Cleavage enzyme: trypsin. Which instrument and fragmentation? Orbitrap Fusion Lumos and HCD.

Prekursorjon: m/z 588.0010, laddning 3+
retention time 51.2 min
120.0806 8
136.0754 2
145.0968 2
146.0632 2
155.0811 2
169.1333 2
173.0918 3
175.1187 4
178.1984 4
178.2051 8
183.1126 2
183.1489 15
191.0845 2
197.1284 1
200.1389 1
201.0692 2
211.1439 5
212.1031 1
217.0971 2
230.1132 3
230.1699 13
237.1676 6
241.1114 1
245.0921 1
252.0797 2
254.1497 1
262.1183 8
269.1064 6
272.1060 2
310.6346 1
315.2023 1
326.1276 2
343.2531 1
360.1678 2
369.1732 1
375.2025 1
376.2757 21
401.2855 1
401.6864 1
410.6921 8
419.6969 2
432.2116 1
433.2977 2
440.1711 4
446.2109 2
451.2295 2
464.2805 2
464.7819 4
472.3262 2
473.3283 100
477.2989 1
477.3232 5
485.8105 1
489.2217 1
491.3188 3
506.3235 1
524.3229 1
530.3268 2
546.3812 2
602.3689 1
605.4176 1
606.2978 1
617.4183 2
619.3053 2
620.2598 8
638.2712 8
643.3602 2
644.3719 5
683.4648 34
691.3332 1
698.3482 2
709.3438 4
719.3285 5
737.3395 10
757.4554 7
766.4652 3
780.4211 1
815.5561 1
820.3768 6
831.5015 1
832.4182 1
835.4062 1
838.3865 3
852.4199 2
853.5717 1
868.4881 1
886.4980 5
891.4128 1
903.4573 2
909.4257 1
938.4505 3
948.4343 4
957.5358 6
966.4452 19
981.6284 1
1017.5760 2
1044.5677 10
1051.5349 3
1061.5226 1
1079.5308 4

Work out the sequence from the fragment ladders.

Converting the precursor at m/z 588.0010 (3+) to neutral mass gives 1760.981 Da.

y series, C-terminal residue first, counted from water plus a proton (19.018):
y1 376.2757: +357.2579 = K(+229.16)
y2 473.3283: +97.0526 = P
y4 683.4648: +210.1365 = maybe L/I + P; order not shown
y6 853.5717: +170.1069 = maybe A + V, or G + L/I; order not shown
Beyond the last y ion, up to the whole peptide (MH+): 908.42 = an unassigned stretch

b ions, from the N-terminus, starting at a proton (1.007):
b2 269.1064: +268.0991 = maybe H + M; order not shown
b3 326.1276: +57.0212 = G
b? 440.1711: +114.0435 = perhaps N, or G + G
b? 638.2712: +198.1001 = maybe P + T; order not shown
b? 737.3395: +99.0683 = V
b? 838.3865: +101.0470 = T
b? 909.4257: +71.0392 = A
b? 966.4452: +57.0195 = G
b? 1079.5308: +113.0856 = L/I

These singly charged ions give only part of the sequence: [268.0991 Da]G[114.0435 Da][198.1001 Da]VTAGL[210.1365 Da]PK[TMT6plex]. Any L could be I.

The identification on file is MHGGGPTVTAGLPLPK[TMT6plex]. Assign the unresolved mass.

The gap of 268.0991 is MH, calculated 268.099.
The gap of 114.0435 is GG, calculated 114.043.
The gap of 198.1001 is PT, calculated 198.100.
The gap of 210.1365 is PL, calculated 210.137.
Total: 1760.981 Da calculated, 1760.981 Da from the precursor.

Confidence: 0.99
Labelled peaks: y1 +K[TMT6plex] 376.2757; y2 +P 473.3283; y2++ 237.1676; y4 +PL 683.4648; y6 +GL 853.5717; b2 +MH 269.1064; b3 +G 326.1276; b5 +GG 440.1711; b7 +PT 638.2712; b8 +V 737.3395; b8++ 369.1732; b9 +T 838.3865; b9++ 419.6969; b10 +A 909.4257; b11 +G 966.4452; b12 +L 1079.5308; b7-H2O 620.2598; b7-H2O++ 310.6346; b8-H2O 719.3285; b8-H2O++ 360.1678; b9-H2O 820.3768; b9-H2O++ 410.6921; b10-H2O 891.4128; b10-H2O++ 446.2109; b11-H2O 948.4343; b12-H2O 1061.5226; a2 241.1114; a8 709.3438; a11 938.4505; a12 1051.5349; TA-CO internal 145.0968; GP internal 155.0811; TA internal 173.0918; LP-CO internal 183.1489; LP internal 211.1439; GGP internal 212.1031; TAG internal 230.1132; cleaved tag 230.1699